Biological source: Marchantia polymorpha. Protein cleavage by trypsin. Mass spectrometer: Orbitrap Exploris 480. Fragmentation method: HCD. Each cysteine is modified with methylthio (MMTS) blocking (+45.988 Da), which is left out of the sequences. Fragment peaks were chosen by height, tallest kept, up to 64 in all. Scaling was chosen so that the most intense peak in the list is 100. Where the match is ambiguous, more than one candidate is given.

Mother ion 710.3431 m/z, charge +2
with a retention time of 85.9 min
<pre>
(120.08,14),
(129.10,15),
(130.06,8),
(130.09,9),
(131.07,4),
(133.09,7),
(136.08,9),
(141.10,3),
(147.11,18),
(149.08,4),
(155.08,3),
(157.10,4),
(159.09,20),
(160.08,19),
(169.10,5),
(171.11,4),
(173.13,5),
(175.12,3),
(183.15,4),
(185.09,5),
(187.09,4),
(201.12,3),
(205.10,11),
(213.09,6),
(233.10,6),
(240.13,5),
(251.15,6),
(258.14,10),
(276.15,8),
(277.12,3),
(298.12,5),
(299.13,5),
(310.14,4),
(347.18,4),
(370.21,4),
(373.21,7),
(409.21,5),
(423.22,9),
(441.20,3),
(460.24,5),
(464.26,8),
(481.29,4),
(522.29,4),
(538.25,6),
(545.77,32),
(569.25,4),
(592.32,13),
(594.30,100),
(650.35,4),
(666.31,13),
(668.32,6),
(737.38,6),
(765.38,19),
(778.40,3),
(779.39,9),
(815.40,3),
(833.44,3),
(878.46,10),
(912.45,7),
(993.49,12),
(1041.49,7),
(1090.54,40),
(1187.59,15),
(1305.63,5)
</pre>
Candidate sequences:
#1 MTPPDVEQVFEK (very strong)
Modified residues: none
Theoretical neutral mass: 1418.6752 Da
Share of listed intensity explained: 63%
Backbone bonds with an ion: 10 of 11
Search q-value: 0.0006
Precursor neutral mass: 1418.672 Da
Cleavage: one end was not made by the enzyme
Marked peaks: [(594.30, "y_10^2+"), (1090.54, "y_9"), (545.77, "y_9^2+"), (147.11, "y_1"), (129.10, "y_1-H2O"), (1187.59, "y_10"), (120.08, "immonium F"), (666.31, "internal PPDVEQ"), (993.49, "y_8"), (205.10, "a_2"), (258.14, "y_2-H2O"), (878.46, "y_7"), (779.39, "y_6"), (423.22, "y_3"), (130.09, "y_1-NH3"), (276.15, "y_2"), (233.10, "b_2"), (538.25, "internal PPDVE"), (213.09, "internal PD"), (668.32, "internal PDVEQV"), (185.09, "internal PD-CO"), (409.21, "internal PPDV"), (650.35, "y_5"), (522.29, "y_4"), (569.25, "internal PDVEQ"), (310.14, "internal PPD"), (277.12, "internal FE"), (441.20, "internal PDVE")]